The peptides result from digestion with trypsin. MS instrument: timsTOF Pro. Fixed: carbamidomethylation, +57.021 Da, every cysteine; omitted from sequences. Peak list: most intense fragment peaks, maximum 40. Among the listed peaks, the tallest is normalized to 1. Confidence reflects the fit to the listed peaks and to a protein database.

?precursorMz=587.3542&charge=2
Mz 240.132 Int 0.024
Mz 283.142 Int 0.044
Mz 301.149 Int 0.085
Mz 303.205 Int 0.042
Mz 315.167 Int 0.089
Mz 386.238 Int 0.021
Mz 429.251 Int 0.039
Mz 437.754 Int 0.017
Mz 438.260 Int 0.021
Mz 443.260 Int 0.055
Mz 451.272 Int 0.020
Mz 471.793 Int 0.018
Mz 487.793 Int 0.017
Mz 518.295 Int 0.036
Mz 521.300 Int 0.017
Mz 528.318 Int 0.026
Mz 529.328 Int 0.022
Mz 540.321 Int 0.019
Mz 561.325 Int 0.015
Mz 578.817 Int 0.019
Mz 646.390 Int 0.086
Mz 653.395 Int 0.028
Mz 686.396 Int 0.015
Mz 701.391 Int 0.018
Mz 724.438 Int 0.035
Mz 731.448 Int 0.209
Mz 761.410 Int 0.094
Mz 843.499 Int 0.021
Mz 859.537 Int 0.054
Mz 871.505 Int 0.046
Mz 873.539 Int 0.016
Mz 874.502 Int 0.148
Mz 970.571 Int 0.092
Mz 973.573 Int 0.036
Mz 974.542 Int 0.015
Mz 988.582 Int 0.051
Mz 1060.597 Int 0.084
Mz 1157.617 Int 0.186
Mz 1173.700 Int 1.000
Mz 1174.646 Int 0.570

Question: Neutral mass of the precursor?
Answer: The neutral mass is 1172.694 Da, from (m/z − 1.00728) × 2.

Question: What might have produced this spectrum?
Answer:
1) GKEKPIAFVGK (99%)

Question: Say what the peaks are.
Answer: y3 at 303.205 | y5 at 521.300 | y7 at 731.448 | y8 at 859.537 | y9 at 988.582 | b3 at 315.167 | b4 at 443.260 | b5 at 540.321 | b6 at 653.395 | b7 at 724.438 | b8 at 871.505 | b9 at 970.571 | precursor at 1173.700 | KEK internal at 386.238 | PIAF internal at 429.251 | PIAFV internal at 528.318
Further peaks fit a co-eluting peptide: NSVIDKETIR [z=2] - b3 at 301.149 | y4 at 518.295 | y5 at 646.390 | y6 at 761.410 | y7 at 874.502 | y8 at 973.573 | y9 at 1060.597